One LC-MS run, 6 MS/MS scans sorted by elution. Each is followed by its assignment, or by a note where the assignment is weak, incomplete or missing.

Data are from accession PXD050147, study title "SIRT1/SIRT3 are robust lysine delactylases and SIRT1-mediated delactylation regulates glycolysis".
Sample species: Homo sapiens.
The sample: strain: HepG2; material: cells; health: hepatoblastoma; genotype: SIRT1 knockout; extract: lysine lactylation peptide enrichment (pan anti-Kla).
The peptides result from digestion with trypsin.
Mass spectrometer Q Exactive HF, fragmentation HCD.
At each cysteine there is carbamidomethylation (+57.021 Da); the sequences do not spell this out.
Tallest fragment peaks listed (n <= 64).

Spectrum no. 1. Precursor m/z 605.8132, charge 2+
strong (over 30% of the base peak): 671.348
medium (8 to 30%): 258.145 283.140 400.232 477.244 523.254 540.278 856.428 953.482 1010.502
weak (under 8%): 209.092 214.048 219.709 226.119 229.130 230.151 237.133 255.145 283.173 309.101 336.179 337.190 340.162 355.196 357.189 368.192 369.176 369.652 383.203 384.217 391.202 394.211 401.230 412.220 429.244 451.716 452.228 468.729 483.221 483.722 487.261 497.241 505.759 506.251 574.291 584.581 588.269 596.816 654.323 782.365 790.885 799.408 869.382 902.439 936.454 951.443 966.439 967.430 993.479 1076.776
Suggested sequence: K[Lactyl]GPGQPSSPQR
How sure: probable, 90%
PTMs: lactylation on K1
Chemical formula: C50H83N17O18
Share of listed intensity explained: 79%
Bonds covered: 8 of 10
Assigned peaks: 226.119 internal-QP | 230.151 a2 | 258.145 b2 | 283.140 internal-PGQ | 336.179 y6²⁺ | 337.190 b3-H2O | 340.162 internal-GPGQ | 355.196 b3 | 369.176 internal-PSSP | 383.203 y3-NH3 | 391.202 y7-H2O²⁺ | 394.211 b4-H2O | 400.232 y3 | 412.220 b4 | 468.729 y9-NH3²⁺ | 477.244 y9²⁺ | 487.261 y4 | 497.241 y10-NH3²⁺ | 505.759 y10²⁺ | 523.254 b5-NH3 | 540.278 b5 | 574.291 y5 | 654.323 y6-NH3 | 671.348 y6 | 799.408 y7 | 856.428 y8 | 936.454 y9-NH3 | 953.482 y9 | 993.479 y10-NH3 | 1010.502 y10

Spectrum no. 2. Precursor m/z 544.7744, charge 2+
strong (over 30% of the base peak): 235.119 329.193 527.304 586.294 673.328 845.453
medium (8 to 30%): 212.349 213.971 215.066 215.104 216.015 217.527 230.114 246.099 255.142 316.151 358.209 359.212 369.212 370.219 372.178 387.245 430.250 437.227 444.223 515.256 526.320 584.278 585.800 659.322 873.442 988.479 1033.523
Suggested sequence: VDK[Lactyl]SAADGPR selected as M+1
How sure: probable, 90%
PTMs: lactylation on K3
Chemical formula: C44H74N14O18
Share of listed intensity explained: 48%
Bonds covered: 7 of 9
Assigned peaks: 215.104 b2 | 230.114 internal-SAA | 255.142 y2-NH3 | 316.151 internal-DK[Lactyl] | 329.193 y3 | 437.227 y8²⁺ | 444.223 y4 | 515.256 y5 | 586.294 y6 | 673.328 y7 | 873.442 y8 | 988.479 y9

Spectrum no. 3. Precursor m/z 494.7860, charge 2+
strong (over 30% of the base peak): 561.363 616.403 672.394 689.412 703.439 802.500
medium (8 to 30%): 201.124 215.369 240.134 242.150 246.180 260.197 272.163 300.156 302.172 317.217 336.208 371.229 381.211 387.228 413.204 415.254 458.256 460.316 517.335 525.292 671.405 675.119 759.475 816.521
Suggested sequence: GELQTK[Lactyl]LK
How sure: probable, 90%
PTMs: lactylation on K6
Chemical formula: C43H77N11O15
Share of listed intensity explained: 52%
Bonds covered: 5 of 7
Assigned peaks: 242.150 internal-LQ | 260.197 y2 | 272.163 a3 | 300.156 b3 | 302.172 internal-TK[Lactyl] | 336.208 y5-H2O²⁺ | 415.254 internal-TK[Lactyl]L | 460.316 y3 | 561.363 y4 | 671.405 y5-H2O | 672.394 y5-NH3 | 689.412 y5 | 802.500 y6

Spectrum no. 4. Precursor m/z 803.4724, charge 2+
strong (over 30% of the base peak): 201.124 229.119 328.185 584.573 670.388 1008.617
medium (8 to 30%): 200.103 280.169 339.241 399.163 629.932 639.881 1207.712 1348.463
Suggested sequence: DLVAQAPLKPK[Lactyl]TPR
How sure: outside chance, 35%
Alternatives: other [favoured, 65%]
Assigned peaks: 200.103 internal-AQ | 201.124 a2 | 229.119 b2 | 328.185 b3 | 339.241 internal-PLK | 639.881 y11²⁺ | 670.388 y5 | 1008.617 y8 | 1207.712 y10

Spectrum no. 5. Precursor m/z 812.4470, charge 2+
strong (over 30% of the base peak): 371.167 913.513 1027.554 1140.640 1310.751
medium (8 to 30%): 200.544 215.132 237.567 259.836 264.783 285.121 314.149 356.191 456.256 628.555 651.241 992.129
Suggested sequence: NAQGIINPIEAK[Lactyl]QR
How sure: uncertain, 40%
Alternatives: other [uncertain, 60%]
Assigned peaks: 314.149 b3 | 371.167 b4 | 913.513 y7 | 1027.554 y8 | 1140.640 y9 | 1310.751 y11

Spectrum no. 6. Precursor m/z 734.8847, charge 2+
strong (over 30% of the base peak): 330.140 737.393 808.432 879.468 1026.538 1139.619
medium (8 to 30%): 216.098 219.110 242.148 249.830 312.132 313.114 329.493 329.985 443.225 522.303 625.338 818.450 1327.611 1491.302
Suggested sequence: NSQLFAASQK[Lactyl]FR
How sure: probable, 90%
PTMs: lactylation on K10
Chemical formula: C65H101N19O20
Share of listed intensity explained: 87%
Bonds covered: 6 of 11
Assigned peaks: 216.098 internal-SQ | 242.148 internal-QL | 312.132 b3-H2O | 313.114 b3-NH3 | 330.140 b3 | 443.225 b4 | 522.303 y3 | 625.338 y10-H2O²⁺ | 737.393 y5 | 808.432 y6 | 879.468 y7 | 1026.538 y8 | 1139.619 y9